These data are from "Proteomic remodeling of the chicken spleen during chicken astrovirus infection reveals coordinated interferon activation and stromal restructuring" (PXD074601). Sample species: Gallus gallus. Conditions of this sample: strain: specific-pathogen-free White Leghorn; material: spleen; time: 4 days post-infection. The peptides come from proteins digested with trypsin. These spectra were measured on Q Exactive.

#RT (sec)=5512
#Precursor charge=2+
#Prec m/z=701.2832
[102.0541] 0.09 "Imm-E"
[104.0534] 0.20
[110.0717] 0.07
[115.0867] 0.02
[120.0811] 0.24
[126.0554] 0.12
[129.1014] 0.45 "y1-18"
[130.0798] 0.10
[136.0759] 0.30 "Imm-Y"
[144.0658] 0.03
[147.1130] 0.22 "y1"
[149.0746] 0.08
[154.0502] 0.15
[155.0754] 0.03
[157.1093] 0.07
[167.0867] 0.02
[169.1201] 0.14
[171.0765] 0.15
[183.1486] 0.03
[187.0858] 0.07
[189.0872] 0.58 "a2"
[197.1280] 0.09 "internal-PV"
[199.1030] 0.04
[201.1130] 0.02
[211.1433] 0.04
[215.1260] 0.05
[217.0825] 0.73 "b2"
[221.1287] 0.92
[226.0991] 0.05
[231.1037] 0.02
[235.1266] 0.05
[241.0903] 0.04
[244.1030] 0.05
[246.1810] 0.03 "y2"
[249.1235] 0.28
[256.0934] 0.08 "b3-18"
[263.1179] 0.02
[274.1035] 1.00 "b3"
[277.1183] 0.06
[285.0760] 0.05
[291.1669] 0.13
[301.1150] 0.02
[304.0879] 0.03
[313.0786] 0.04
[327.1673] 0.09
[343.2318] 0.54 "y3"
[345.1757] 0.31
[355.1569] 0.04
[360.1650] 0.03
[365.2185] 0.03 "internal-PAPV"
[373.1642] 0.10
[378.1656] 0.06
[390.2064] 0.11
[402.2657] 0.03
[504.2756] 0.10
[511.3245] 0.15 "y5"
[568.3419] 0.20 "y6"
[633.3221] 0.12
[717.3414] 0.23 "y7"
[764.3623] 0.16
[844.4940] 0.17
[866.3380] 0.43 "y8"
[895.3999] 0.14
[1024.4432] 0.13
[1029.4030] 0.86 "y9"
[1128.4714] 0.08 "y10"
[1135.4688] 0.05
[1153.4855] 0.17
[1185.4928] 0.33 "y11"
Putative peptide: SEGVYC(mmts)C(mmts)GPAPVK
Confidence: 90%
Alternative assignments: -
PTMs: methylthio (MMTS) blocking on C6 and methylthio (MMTS) blocking on C7
Chemical formula: C58H92N14O18S4
Calculated mass: 1400.5597 Da
Explained intensity: 55%
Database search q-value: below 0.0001
Precursor neutral mass: 1400.552 Da
Likely co-fragmented peptide: TFEEMMENVGSK [z=2] - b2 at 249.1235, y3 at 291.1669, b3 at 378.1656, y5 at 504.2756, y6 at 633.3221, y7 at 764.3623, y8 at 895.3999, y9 at 1024.4432, y10 at 1153.4855